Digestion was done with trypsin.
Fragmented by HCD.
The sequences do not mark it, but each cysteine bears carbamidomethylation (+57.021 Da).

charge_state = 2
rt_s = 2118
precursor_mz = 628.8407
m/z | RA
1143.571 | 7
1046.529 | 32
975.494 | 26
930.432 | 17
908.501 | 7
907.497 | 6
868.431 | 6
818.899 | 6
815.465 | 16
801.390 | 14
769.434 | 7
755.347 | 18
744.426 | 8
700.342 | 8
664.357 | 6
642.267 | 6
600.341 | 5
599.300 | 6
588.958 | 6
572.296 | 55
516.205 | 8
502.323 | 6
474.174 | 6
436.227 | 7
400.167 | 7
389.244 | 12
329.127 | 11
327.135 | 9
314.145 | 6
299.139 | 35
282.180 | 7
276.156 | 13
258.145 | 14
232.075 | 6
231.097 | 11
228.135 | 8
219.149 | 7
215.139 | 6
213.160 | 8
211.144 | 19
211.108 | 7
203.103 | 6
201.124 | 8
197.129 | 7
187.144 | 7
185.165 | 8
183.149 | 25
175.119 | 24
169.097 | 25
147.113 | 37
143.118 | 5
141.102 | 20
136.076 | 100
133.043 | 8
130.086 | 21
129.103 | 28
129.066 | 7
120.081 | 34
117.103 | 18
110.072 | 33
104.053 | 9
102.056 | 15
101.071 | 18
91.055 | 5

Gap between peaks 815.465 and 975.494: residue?
Observed difference: 160.029. Matching residue: cysteine (C) with carbamidomethylation. Residue mass: 160.031.

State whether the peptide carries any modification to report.
No, there is none to report.

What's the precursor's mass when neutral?
M = (m/z − 1.00728) × 2 = 1255.667 Da.

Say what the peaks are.
y1 = 147.11; y2 = 276.16; y3 = 389.24; y4 = 502.32; y6 = 744.43; y7 = 815.47; y8 = 975.49; y9 = 1046.53; y10 = 1143.57; y10++ = 572.30; b2 = 211.14; b3 = 282.18; b7 = 755.35; b8 = 868.43; y1-H2O = 129.10; y1-NH3 = 130.09; y2-H2O = 258.15; a2 = 183.15; internal ANQ = 314.15; internal PAC = 329.13; internal PACA = 400.17; internal CANQ = 474.17; internal PACANQ = 642.27; imm. Q = 101.07; imm. E = 102.06; imm. C(cam) = 133.04

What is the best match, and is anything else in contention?
LPACANQILEK (confidence 0.99)

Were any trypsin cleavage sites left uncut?
No.

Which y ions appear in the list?
y1, y2, y3, y4, y6, y7, y8, y9 and y10.

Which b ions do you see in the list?
b2, b3, b7 and b8.

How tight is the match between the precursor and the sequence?
The calculated m/z equals 628.8370; accordingly, the error equals +5.9 ppm.